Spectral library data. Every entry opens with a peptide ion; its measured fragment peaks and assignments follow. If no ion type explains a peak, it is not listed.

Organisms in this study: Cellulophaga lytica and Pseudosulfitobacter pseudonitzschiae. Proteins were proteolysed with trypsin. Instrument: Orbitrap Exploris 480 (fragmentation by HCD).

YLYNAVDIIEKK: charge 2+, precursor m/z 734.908
{129.102, 13} <y1-H2O>
{136.076, 88} <immonium Y>
{147.113, 7} <y1>
{249.160, 100} <a2>
{275.208, 14} <y2>
{277.155, 63} <b2>
{278.114, 13} <internal YN>
{349.151, 12} <internal YNA>
{386.241, 4} <y3-H2O>
{391.197, 4} <internal LYN>
{404.251, 11} <y3>
{440.219, 8} <b3>
{462.234, 6} <internal LYNA>
{471.248, 4} <internal DIIE>
{515.304, 7} <y9 2+>
{517.335, 13} <y4>
{554.261, 5} <b4>
{588.319, 5} <y10-NH3 2+>
{596.833, 35} <y10 2+>
{625.297, 8} <b5>
{630.421, 15} <y5>
{653.375, 15} <y11 2+>
{725.900, 4} <precursor-H2O 2+>
{726.389, 4} <precursor-NH3 2+>
{745.446, 30} <y6>
{844.515, 37} <y7>
{915.552, 38} <y8>
{1012.574, 7} <y9-NH3>
{1029.594, 61} <y9>
{1175.637, 11} <y10-NH3>
{1192.658, 90} <y10>
{1305.743, 4} <y11>
Match probability: 99%

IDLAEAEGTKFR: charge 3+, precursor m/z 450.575
{201.124, 92} <a2>
{229.118, 83} <b2>
{300.155, 23} <internal DLA>
{322.190, 18} <y2>
{404.721, 33} <y7 2+>
{460.235, 42} <y8-H2O 2+>
{469.240, 44} <y8 2+>
{504.759, 100} <y9 2+>
{561.299, 52} <y10 2+>
{608.353, 74} <y5>
{618.813, 50} <y11 2+>
{737.398, 55} <y6>
{808.432, 90} <y7>
{937.476, 69} <y8>
{1008.517, 49} <y9>
Match probability: 99%